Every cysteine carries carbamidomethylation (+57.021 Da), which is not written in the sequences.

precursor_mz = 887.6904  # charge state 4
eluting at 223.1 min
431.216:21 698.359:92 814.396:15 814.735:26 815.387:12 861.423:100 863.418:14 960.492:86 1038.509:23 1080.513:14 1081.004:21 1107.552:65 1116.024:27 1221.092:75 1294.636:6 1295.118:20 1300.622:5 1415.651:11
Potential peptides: {"HYLGLNYVFPIASDQSLTLDFNGYKSDIDNK": "90%"}
Monoisotopic mass: 3546.7307 Da; Precursor error: +0.5 ppm; Intensity explained: 90%; Backbone bonds with an ion: 9 of 30; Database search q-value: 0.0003
Peak identities: 861.42: b7, 698.36: b6, 960.49: b8, 1221.09: y22++, 1107.55: b9, 1116.02: y20++, 814.74: y22+++ M+1, 431.22: b7++, 814.40: y22+++, 863.42: y23+++, 1080.51: y19++, 815.39: y14++, 1415.65: y12, 1294.64: y23++, 1300.62: y11

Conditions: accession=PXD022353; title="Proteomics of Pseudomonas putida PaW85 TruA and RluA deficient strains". Material from Pseudomonas putida KT2440 was analysed. Recorded for this sample: strain: PaW85 (KT2440 isogenic); material: whole cells; genotype: wild type; medium: M9 glucose + casamino acids; time: mid-log phase. Enzyme used for proteolysis: trypsin. Data acquired on LTQ Orbitrap XL.